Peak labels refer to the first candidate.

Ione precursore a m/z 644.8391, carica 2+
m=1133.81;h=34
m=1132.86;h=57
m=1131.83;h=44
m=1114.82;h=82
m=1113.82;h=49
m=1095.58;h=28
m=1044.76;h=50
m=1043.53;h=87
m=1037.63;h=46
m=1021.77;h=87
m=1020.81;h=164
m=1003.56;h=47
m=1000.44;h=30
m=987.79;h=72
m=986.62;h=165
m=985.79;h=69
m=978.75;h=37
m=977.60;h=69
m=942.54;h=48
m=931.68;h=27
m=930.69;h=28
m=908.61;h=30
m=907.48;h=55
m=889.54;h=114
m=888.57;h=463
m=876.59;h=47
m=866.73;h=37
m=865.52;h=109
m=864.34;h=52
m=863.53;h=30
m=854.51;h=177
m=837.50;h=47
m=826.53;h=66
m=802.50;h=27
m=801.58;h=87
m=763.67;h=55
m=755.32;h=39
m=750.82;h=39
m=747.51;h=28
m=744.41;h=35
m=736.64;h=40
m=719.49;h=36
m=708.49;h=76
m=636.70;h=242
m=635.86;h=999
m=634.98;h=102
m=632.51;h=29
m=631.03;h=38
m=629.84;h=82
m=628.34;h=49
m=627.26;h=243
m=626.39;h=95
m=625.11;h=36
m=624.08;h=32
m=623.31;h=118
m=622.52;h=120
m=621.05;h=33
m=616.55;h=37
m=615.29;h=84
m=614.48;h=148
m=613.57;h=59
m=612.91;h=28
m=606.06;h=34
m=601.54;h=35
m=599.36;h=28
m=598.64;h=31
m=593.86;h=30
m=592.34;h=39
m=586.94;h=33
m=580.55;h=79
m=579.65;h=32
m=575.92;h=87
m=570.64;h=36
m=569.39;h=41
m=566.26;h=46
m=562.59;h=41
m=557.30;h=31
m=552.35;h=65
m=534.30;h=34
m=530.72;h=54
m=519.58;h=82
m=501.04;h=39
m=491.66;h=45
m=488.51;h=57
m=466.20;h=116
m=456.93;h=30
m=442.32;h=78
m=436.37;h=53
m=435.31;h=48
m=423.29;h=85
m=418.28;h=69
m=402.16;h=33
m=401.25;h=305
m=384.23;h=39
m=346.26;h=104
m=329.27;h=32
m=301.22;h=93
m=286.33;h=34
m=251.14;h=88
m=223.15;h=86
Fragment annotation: {"y3": 435.31, "y4": 534.30, "y7": 801.58, "y8": 888.57, "y9": 1003.56, "b2": 286.33, "b3": 401.25, "b7": 755.32, "b8": 854.51, "y3-NH3": 418.28, "y9-NH3": 986.62, "b3-NH3": 384.23, "b8-NH3": 837.50, "prec-H2O++": 635.86, "b3 iso1": 402.16, "y7 iso1": 802.50, "y8 iso1": 889.54, "y9-NH3 iso1": 987.79}
Leading candidate: REDSPLGVPYR
P(correct): 99%
Close rivals: none in contention
Chemical formula: C56H89N17O18 | Monoisotopic mass: 1287.6571 Da | Precursor error: +5.0 ppm | Share of listed intensity explained: 36% | Bonds covered: 5 of 10 | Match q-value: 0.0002 | Observed mass: 1287.664 Da

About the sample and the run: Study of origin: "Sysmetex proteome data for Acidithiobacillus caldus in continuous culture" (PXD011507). The sample was sourced from Acidithiobacillus caldus. Sample conditions: strain: DSM 8584; genome: GCF_000175575.2; setting: axenic continuous culture, 38 °C; medium: Mackintosh basal salt medium with 5 mM potassium tetrathionate, pH 2.0. Digest: trypsin. Acquisition details: instrument LTQ Orbitrap Elite, fragmentation CID. Fragment masses are of low resolution, good to about 0.5 m/z.